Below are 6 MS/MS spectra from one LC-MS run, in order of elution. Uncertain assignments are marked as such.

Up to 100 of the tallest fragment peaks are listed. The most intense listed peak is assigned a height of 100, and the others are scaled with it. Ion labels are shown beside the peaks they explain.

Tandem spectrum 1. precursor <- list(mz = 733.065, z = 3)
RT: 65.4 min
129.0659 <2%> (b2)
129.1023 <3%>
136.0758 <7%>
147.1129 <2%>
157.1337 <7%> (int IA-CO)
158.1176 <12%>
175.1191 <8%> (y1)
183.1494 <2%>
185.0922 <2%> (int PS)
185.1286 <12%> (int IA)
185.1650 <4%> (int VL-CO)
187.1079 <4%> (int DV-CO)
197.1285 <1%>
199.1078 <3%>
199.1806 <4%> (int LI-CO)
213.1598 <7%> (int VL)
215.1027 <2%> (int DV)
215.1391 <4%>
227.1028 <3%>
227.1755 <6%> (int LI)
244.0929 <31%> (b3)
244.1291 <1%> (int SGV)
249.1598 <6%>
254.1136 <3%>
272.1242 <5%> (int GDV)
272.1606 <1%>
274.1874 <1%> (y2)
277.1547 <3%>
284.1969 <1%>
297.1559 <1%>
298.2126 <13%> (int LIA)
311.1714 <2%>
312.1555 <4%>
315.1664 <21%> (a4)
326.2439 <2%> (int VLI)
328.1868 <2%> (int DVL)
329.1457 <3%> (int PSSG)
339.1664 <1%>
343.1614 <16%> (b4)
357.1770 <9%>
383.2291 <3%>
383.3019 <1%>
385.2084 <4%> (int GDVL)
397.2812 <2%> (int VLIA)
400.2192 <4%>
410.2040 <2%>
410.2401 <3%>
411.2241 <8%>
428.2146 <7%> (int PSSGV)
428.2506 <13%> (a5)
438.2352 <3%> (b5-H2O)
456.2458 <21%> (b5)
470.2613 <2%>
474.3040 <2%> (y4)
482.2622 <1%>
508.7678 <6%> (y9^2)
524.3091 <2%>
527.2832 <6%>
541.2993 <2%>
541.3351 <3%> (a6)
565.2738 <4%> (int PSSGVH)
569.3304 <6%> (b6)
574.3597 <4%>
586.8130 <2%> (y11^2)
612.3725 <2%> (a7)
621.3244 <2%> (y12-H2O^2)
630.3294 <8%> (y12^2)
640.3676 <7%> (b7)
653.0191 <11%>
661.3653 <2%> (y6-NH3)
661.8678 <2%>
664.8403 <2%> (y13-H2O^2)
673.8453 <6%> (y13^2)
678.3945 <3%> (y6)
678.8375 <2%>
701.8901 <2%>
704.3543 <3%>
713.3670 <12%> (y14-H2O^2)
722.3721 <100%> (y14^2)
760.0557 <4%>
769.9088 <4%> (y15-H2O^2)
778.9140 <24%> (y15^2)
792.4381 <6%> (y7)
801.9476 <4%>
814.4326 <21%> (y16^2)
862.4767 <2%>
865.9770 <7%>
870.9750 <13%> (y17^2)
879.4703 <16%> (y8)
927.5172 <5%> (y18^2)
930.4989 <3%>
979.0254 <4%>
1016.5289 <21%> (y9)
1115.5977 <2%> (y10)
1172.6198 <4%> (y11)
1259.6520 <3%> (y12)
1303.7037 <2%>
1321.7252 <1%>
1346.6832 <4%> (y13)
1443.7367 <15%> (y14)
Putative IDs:
1. AGDVLIALPSSGVHSNGFSLVR selected as M+1 (very high)
Formula: C97H158N28O30 | Backbone bonds with an ion: 18 of 21 | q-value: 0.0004 | Observed mass: 2196.173 Da (M+1 peak)

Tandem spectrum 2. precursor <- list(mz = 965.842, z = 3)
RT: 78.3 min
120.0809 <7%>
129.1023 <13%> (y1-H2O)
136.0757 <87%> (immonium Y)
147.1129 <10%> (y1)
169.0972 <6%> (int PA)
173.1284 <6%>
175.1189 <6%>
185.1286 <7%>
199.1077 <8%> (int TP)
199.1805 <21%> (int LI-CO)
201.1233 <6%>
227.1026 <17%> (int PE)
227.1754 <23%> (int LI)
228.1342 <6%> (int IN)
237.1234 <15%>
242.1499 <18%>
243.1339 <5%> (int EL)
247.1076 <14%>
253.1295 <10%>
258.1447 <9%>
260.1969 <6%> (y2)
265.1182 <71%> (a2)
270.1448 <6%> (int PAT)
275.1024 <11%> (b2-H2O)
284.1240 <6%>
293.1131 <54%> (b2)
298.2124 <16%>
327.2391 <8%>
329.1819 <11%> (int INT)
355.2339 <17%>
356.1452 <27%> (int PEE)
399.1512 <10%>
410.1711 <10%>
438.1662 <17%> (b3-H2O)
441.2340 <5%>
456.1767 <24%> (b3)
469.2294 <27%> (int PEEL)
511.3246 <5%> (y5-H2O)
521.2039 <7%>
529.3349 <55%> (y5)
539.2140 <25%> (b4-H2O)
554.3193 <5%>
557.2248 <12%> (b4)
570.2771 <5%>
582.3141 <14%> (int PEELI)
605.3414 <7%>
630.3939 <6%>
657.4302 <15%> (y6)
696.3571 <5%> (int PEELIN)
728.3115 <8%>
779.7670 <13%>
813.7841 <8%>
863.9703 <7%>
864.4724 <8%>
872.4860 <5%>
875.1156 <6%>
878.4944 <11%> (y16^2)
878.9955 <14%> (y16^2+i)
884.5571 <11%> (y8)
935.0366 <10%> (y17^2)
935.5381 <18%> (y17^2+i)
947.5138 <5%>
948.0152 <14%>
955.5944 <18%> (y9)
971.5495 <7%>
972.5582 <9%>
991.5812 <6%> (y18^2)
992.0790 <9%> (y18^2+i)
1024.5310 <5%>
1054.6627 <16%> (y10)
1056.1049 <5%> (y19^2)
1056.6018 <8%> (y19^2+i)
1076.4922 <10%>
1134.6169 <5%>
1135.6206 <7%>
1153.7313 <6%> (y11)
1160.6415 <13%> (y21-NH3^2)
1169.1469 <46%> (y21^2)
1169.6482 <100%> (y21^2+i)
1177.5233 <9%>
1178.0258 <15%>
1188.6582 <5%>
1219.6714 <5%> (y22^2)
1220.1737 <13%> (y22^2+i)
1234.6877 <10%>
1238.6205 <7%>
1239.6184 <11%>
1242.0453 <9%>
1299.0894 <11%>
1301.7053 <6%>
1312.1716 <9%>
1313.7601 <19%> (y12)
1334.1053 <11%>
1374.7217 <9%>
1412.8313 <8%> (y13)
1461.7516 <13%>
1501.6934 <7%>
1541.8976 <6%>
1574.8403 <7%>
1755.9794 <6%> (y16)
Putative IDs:
1. EYYTPEELINTQVC(cam)VVANLKPATIK selected as M+2 (very high)
Formula: C130H209N31O41S | Backbone bonds with an ion: 17 of 24 | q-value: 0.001 | Observed mass: 2894.504 Da (M+2 peak)

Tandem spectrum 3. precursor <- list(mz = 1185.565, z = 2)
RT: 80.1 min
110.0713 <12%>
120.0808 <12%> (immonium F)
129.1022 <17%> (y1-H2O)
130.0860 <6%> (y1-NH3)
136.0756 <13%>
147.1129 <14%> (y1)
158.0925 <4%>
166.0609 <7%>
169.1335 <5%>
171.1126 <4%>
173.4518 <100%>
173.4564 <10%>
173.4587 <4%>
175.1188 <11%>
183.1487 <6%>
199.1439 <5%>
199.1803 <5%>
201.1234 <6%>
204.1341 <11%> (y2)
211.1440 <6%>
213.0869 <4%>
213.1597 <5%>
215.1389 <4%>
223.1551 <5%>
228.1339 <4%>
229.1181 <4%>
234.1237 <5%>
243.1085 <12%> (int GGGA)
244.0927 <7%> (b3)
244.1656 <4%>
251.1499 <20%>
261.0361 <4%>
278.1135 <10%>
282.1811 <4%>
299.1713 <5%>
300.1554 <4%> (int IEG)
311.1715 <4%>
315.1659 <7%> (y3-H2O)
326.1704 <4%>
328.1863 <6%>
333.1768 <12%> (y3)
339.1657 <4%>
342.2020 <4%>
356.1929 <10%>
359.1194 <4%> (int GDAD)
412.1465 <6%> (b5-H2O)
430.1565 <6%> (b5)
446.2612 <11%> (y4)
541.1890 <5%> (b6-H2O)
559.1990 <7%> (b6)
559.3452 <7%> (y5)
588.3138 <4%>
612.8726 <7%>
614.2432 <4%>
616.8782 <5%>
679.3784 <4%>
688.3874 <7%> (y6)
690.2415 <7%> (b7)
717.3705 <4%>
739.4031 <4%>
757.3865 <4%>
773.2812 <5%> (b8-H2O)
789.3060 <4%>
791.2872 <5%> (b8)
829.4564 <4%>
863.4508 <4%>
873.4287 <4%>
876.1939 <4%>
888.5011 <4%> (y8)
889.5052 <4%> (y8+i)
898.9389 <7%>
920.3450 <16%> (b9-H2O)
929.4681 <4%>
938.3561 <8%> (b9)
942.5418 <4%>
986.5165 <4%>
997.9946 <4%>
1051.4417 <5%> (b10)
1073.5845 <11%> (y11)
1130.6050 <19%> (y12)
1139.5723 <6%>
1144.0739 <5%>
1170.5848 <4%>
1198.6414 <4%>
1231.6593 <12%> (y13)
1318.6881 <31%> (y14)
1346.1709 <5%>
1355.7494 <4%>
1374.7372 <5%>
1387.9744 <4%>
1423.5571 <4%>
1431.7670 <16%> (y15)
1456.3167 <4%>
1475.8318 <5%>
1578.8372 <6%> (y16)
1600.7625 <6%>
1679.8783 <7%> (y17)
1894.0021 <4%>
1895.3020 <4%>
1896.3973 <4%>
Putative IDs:
1. AGDADEMTFISTGGGASLELIEGK selected as M+1 (very high)
Formula: C100H161N25O39S | Backbone bonds with an ion: 17 of 23 | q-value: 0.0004 | Observed mass: 2369.115 Da (M+1 peak)

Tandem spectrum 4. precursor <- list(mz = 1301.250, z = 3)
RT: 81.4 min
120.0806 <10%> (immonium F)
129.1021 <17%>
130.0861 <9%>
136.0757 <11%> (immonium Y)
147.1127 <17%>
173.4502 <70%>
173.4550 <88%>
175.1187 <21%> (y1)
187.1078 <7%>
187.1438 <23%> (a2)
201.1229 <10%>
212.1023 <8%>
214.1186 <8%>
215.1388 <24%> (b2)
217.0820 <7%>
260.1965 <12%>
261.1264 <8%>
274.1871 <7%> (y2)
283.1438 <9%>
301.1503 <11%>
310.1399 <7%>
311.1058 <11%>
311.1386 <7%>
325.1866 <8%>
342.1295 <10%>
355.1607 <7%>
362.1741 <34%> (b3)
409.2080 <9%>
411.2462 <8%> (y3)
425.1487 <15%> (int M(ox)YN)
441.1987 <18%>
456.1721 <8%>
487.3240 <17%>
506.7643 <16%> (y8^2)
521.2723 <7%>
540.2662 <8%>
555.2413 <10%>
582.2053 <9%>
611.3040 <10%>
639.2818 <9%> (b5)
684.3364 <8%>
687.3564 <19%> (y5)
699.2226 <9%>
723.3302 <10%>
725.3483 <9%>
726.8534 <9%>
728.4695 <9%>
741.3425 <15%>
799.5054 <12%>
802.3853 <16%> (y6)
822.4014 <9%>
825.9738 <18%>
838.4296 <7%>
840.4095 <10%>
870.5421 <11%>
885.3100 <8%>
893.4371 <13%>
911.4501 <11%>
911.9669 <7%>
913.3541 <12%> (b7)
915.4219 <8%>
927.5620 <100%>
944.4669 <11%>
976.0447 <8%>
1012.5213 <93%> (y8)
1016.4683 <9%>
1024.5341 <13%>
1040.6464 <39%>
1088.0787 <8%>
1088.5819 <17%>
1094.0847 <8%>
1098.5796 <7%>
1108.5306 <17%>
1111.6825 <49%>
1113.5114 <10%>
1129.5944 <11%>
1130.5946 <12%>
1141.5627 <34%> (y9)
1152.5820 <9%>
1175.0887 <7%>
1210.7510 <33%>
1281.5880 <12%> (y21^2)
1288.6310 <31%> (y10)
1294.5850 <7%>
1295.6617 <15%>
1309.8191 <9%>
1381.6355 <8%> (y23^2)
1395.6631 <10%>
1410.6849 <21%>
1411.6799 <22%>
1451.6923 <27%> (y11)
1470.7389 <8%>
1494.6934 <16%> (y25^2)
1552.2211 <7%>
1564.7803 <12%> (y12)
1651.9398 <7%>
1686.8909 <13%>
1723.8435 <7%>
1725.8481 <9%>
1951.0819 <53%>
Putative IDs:
1. TIM(ox)YNC(cam)NPETVSTDYDTSDILYFEPIDFEHVR selected as M+1 (very high)
Formula: C172H250N40O60S2 | Backbone bonds with an ion: 16 of 31 | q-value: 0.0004 | Observed mass: 3900.728 Da (M+1 peak)

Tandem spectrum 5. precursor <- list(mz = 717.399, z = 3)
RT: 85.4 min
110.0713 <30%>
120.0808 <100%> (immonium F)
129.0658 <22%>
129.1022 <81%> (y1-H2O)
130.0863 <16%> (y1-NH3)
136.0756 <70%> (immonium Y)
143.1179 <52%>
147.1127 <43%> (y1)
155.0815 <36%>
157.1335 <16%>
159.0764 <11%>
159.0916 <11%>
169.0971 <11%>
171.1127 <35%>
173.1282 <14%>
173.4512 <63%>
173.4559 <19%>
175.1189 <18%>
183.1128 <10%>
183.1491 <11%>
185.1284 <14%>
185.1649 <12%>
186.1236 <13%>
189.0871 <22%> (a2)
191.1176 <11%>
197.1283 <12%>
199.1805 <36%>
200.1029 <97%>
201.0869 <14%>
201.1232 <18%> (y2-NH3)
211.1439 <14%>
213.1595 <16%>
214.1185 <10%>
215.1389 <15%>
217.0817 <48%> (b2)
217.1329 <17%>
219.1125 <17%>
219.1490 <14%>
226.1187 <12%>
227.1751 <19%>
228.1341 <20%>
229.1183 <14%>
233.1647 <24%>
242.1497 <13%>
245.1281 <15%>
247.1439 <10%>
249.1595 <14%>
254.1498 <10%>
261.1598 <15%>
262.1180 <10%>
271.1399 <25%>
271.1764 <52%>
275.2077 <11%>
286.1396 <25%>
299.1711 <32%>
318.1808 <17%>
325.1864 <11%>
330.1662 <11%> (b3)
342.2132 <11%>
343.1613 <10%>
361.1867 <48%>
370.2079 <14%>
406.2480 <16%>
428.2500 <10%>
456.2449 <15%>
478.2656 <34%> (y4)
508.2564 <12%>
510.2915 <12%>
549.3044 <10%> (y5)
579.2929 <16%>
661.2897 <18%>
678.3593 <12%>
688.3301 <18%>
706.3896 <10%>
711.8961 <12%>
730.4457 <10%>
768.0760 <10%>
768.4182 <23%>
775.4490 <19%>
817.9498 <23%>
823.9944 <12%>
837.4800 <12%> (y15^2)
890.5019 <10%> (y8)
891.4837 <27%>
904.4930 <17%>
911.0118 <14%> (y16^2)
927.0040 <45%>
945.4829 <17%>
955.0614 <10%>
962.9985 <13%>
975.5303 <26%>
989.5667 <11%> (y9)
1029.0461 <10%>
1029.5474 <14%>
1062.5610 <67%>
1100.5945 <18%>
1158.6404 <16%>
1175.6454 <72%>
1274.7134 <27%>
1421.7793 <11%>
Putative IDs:
1. SEIFETGIK(cam)VVDLLAPYAK (moderate)
2. SEIFE(cam)TGIKVVDLLAPYAK (very low)
Observed mass: 2149.175 Da

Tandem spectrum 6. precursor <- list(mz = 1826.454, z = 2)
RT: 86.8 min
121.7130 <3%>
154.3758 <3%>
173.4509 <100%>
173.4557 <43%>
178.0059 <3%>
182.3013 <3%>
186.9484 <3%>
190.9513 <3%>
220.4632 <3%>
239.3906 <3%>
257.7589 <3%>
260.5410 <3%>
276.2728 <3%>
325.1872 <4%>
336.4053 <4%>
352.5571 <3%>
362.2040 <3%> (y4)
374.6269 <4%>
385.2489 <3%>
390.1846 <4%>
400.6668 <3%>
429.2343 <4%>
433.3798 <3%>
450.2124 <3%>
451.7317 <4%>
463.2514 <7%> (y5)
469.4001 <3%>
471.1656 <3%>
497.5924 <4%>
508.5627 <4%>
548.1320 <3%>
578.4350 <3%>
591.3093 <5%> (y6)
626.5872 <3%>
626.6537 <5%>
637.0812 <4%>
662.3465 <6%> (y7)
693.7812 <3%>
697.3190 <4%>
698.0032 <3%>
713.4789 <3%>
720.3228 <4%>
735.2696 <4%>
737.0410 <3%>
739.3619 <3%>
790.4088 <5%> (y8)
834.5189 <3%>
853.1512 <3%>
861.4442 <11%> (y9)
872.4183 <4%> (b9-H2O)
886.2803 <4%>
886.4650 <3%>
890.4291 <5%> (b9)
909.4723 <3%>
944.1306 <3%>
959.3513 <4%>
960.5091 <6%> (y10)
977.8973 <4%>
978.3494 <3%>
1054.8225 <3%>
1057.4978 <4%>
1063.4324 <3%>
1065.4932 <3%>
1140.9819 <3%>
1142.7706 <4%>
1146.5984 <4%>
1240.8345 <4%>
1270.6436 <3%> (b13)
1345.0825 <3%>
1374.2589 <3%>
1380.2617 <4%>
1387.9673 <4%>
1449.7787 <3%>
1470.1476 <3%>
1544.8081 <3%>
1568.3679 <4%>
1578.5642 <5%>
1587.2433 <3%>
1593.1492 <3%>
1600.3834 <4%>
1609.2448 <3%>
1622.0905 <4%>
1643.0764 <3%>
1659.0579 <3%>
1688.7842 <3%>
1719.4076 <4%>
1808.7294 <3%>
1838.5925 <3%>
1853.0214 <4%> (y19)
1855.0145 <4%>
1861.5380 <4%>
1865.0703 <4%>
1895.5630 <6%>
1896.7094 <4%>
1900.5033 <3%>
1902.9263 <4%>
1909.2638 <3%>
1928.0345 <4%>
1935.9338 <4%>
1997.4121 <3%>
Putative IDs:
1. AVVDAGFTEPSPVQAESIPLVLAGNDIVAQAQTGTGK selected as M+1 (high)
Formula: C160H260N42O55 | Backbone bonds with an ion: 10 of 36 | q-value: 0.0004 | Observed mass: 3650.893 Da (M+1 peak)

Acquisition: The study covers Sulfurospirillum multivorans and Sulfurospirillum cavolei NBRC 109482. Experimental condition: material: cells; extract: crude extract, short SDS gel cleanup. The protease used was trypsin. The instrument was Orbitrap Fusion, and the fragmentation method was HCD.